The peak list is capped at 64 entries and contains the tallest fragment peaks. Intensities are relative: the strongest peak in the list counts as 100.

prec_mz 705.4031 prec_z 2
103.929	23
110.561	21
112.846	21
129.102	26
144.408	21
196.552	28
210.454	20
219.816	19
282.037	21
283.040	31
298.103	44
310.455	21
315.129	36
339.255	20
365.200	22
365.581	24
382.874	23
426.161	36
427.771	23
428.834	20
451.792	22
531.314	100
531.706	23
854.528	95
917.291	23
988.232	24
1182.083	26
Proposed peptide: QGEQIPLIPSTVK
Estimated confidence: high
Formula: C63H108N16O20
Precursor error: -0.7 ppm
Bond coverage: 3 of 12
Protein match: Monoacylglycerol lipase ABHD6a (ABHD6a, A0A023I9D3)
Residues: 193-205
Stretches of unproven order: Q1-E3, Q4-I5, P6-I8, P9-K13
Peak labels:
103.929	23 [?]
110.561	21 [?]
112.846	21 [?]
129.102	26 [y1-H2O]
144.408	21 [?]
196.552	28 [?]
210.454	20 [?]
219.816	19 [?]
282.037	21 [?]
283.040	31 [?]
298.103	44 [b3-NH3]
310.455	21 [?]
315.129	36 [b3]
339.255	20 [?]
365.200	22 [?]
365.581	24 [?]
382.874	23 [?]
426.161	36 [b4-NH3]
427.771	23 [y8++]
428.834	20 [?]
451.792	22 [?]
531.314	100 [y5]
531.706	23 [?]
854.528	95 [y8]
917.291	23 [?]
988.232	24 [?]
1182.083	26 [?]

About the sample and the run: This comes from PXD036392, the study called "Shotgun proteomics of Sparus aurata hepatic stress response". Sample species: Sparus aurata. Sample conditions: material: liver; trial: overcrowding; time: 54 days. Protease for the digest: trypsin. Instrument | Q Exactive.